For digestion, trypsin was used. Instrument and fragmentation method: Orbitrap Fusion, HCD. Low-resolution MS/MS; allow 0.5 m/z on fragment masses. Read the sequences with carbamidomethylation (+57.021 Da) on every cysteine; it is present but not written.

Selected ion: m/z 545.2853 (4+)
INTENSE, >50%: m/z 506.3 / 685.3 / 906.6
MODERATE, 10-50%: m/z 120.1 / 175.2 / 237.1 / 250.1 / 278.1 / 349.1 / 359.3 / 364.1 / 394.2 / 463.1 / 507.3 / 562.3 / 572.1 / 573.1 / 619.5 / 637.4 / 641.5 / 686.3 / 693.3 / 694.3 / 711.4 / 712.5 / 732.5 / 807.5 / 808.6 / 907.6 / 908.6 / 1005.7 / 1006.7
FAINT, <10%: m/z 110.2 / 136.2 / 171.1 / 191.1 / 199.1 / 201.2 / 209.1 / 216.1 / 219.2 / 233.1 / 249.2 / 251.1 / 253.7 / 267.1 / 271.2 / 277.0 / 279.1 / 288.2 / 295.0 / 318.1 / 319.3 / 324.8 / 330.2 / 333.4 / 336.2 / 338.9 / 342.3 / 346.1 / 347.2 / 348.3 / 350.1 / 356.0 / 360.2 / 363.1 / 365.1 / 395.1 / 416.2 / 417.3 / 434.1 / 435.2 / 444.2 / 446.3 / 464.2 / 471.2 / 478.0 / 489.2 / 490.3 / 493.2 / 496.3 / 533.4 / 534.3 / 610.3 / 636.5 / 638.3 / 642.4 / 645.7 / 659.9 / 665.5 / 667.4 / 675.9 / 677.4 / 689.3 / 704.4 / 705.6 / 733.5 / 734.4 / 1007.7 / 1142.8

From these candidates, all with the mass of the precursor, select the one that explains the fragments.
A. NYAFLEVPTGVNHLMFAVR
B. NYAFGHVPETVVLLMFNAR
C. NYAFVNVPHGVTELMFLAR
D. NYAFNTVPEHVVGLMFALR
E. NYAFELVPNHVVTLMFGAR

Answer D: NYAFNTVPEHVVGLMFALR. The matched b and y ions number 8 for A, 13 for B, 13 for C, 22 for D and 7 for E.

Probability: 99%
Fragment matches: 685.3: y12^2 | 506.3: y4 | 906.6: y8 | 572.1: y10^2 | 807.5: y7 | 250.1: a2 | 278.1: b2 | 507.3: y4 isotope | 120.1: F immonium | 359.3: y3 | 693.3: b6-H2O | 1005.7: y9 | 349.1: b3 | 637.4: y5 | 175.2: y1 | 711.4: b6 | 619.5: y5-H2O | 808.6: y7 isotope | 1006.7: y9 isotope | 732.5: y6-H2O | 675.9: y12-H2O^2 | 319.3: y5^2 | 677.4: b12-H2O^2 | 638.3: y5 isotope | 136.2: Y immonium | 496.3: b4 | 288.2: y2 | 253.7: y4^2 | 610.3: b5 | 110.2: H immonium | 360.2: y3 isotope | 271.2: y2-NH3 | 1142.8: y10 | 734.4: y13^2 | 342.3: y3-NH3 | 350.1: b3 isotope | 636.5: y11^2